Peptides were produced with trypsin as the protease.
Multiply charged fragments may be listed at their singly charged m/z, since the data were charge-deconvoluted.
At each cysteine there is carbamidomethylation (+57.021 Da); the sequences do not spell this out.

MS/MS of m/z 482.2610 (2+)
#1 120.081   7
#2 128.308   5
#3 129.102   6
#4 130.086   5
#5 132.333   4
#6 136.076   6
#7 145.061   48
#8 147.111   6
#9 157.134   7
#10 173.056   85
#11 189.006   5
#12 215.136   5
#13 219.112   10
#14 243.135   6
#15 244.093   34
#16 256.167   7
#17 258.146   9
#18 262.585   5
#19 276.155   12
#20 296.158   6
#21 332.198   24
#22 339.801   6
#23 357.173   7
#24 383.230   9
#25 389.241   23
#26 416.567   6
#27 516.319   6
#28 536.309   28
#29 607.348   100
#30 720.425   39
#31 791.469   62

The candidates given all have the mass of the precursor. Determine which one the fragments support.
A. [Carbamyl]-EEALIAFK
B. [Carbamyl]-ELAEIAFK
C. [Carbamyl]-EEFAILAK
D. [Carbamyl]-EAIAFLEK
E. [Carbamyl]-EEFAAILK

Option D. b and y ions with a match: 3 for A, 5 for B, 3 for C, 10 for D and 3 for E.

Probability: 90%
Assigned peaks: 120.081 [imm(F)] | 129.102 [y1-H2O] | 130.086 [y1-NH3] | 145.061 [a1] | 147.111 [y1] | 173.056 [b1] | 219.112 [int AF] | 243.135 [int LE] | 244.093 [b2] | 256.167 [int AIA] | 258.146 [y2-H2O] | 276.155 [y2] | 332.198 [int IAF] | 357.173 [b3] | 389.241 [y3] | 536.309 [y4] | 607.348 [y5] | 720.425 [y6] | 791.469 [y7]